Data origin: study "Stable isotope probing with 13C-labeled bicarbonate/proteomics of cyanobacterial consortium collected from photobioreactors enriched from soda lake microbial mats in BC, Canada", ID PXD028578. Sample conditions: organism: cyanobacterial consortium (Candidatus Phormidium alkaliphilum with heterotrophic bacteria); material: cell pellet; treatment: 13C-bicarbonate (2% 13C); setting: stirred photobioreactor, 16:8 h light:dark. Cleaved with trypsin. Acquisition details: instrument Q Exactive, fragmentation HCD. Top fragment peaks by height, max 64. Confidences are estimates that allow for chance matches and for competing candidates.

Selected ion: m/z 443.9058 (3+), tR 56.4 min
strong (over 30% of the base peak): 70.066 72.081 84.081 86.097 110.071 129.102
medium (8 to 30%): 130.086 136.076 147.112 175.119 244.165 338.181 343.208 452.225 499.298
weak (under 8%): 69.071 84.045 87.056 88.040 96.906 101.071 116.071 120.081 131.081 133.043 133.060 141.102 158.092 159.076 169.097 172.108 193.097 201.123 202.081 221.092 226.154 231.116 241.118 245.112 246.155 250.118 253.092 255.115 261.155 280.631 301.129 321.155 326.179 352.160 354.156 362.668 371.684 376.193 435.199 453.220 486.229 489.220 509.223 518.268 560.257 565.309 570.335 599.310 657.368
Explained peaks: 86.097 [Imm-L/I] | 72.081 [Imm-V] | 110.071 [Imm-H] | 70.066 [Imm-P] | 175.119 [y(1)] | 343.208 [y(3)] | 499.298 [y(5)] | 489.220 [b(4)] | 253.092 [b(2)] | 245.112 [b(4)^2] | 88.040 [a(1)] | 326.179 [y(3)-NH3] | 371.684 [b(7)-H2O^2] | 159.076 [int. SA] | 560.257 [b(5)] | 657.368 [y(7)] | 201.123 [int. LS] | 280.631 [b(5)^2] | 570.335 [y(6)] | 141.102 [int. PA-CO] | 352.160 [b(3)] | 169.097 [int. PA] | 172.108 [y(3)^2] | 158.092 [y(1)-NH3] | 246.155 [y(2)] | 131.081 [int. SA-CO]
Candidate: DHVHALSAGVPAR - 0.99
Modifications: none | Molecular formula: C57H92N20O17 | Mass error: +0.5 ppm | Intensity explained: 58% | Backbone bonds with an ion: 10 of 12 | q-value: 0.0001 | Stretches of unproven order: D1-H2, G9-V10